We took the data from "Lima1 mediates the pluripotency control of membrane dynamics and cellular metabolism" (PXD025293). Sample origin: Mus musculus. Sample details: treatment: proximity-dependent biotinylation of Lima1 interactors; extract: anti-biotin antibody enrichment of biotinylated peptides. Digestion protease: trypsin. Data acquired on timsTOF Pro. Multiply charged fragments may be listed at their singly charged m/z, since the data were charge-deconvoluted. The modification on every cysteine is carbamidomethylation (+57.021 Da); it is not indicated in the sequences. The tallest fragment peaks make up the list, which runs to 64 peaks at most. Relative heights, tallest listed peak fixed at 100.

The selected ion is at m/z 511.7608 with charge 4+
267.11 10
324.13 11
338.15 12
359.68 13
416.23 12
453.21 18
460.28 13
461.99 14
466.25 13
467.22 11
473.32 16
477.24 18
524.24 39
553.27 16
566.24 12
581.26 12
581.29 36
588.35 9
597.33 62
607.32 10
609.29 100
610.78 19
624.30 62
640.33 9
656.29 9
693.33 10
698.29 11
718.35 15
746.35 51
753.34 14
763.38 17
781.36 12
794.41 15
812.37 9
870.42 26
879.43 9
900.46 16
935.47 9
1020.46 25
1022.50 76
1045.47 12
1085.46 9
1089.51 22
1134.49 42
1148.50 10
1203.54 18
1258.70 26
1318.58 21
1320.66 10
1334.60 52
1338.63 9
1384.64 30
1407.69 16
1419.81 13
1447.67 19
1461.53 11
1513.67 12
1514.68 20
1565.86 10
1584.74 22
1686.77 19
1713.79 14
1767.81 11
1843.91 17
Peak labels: 597.33: y5, 1320.66: y12, 1407.69: y13, 1843.91: y17, 453.21: b4, 524.24: b5, 610.78: b12++, 1334.60: b13, 1584.74: b15, 1713.79: b16, 763.38: b8-H2O, 1203.54: b12-NH3, 1767.81: b17-NH3, 1022.50: prec++
Call: SLHDALSGHTSNNIHEAIK
Posterior probability: 99%
Mods: none
Formula: C86H138N28O30
Mass error: +0.4 ppm
Intensity explained: 30%
Bond coverage: 10 of 18
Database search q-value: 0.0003
From protein: Elongator complex protein 3 (Elp3, Q9CZX0)
Position in protein: 188-206
Taxon: Mus musculus
Measured neutral mass: 2043.014 Da
Stretches of unproven order: S1-L2, H3-D4, G8-N12, A17-K19